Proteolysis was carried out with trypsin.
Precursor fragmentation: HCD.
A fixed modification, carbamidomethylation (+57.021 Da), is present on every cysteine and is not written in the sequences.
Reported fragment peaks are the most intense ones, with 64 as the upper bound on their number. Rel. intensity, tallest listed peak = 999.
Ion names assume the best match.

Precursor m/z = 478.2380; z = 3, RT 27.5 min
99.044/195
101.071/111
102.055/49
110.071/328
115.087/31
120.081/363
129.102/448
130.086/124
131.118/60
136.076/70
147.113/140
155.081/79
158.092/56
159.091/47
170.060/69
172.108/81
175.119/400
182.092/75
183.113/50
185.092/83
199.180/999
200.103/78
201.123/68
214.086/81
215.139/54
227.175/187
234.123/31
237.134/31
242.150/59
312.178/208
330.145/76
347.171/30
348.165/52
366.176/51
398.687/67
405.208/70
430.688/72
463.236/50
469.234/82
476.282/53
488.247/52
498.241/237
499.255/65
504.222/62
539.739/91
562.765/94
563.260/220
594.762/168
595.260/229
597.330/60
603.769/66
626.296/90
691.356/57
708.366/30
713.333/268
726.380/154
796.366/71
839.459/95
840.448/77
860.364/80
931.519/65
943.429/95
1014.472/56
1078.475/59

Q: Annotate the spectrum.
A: {"199.180": "a(2)", "175.119": "y(1)", "120.081": "imm F", "110.071": "imm H", "713.333": "y(6)", "498.241": "y(4)", "595.260": "y(10)-17(2+)", "312.178": "y(2)", "227.175": "b(2)", "594.762": "y(10)-18(2+)", "101.071": "imm Q", "539.739": "y(9)(2+)", "626.296": "y(5)", "172.108": "internal-QA-28", "860.364": "y(7)", "200.103": "internal-QA", "430.688": "y(7)(2+)", "796.366": "y(7)-64", "398.687": "y(7)-64(2+)", "603.769": "y(10)(2+)", "504.222": "y(8)(2+)", "1078.475": "y(9)", "242.150": "internal-IQ", "1014.472": "y(9)-64", "158.092": "y(1)-17", "348.165": "y(6)-18(2+)", "102.055": "imm E", "347.171": "internal-QAF"}

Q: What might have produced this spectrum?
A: {"IIQAFM(ox)SQGEHR": "firm"}

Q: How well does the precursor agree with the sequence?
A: Using the theoretical m/z of 478.2382, one obtains an error of -0.5 ppm.